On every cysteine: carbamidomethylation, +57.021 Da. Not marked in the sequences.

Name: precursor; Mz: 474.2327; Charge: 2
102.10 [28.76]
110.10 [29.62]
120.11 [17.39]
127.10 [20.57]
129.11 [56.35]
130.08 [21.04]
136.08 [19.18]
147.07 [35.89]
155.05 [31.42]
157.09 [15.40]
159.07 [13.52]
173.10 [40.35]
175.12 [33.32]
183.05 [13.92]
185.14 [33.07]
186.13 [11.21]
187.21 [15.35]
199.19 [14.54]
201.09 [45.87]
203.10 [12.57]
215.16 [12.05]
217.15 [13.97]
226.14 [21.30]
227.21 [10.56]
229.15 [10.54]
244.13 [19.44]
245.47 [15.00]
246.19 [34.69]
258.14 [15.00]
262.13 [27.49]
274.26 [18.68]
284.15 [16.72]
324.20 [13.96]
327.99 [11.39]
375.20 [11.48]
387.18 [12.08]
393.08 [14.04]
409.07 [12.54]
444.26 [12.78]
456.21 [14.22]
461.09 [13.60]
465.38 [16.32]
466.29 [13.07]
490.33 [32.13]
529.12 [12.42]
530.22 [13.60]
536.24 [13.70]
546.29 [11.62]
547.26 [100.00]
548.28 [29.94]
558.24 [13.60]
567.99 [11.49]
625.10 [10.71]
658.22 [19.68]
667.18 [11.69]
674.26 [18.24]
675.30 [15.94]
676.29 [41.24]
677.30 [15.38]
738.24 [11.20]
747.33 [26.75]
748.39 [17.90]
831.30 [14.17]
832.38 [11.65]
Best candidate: EAAEGPFAR - 0.99
Elemental formula: C41H62N12O14
Explained intensity: 43%
Bond coverage: 7 of 8
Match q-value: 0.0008
Organism: Homo sapiens
Peak identities: a1 at 102.10, immonium F at 120.11, y1-H2O at 157.09, a2 at 173.10, y1 at 175.12, b2-H2O at 183.05, b2 at 201.09, y2-NH3 at 229.15, a3 at 244.13, y2 at 246.19, y5^2 at 274.26, y3-H2O at 375.20, y3 at 393.08, parent-H2O^2 at 465.38, y4 at 490.33, y5 at 547.26, y5 13C at 548.28, y6 at 676.29, y6 13C at 677.30, y7 at 747.33

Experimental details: Material from Homo sapiens was analysed. Sample conditions: treatment: Myc-Trap pull-down (bait ONECUT2-myc); extract: Myc-Trap immunoprecipitate, in-gel tryptic digest. Digestion was done with trypsin. Measured on Orbitrap Fusion Lumos. Expect fragment mass errors of up to 0.5 m/z.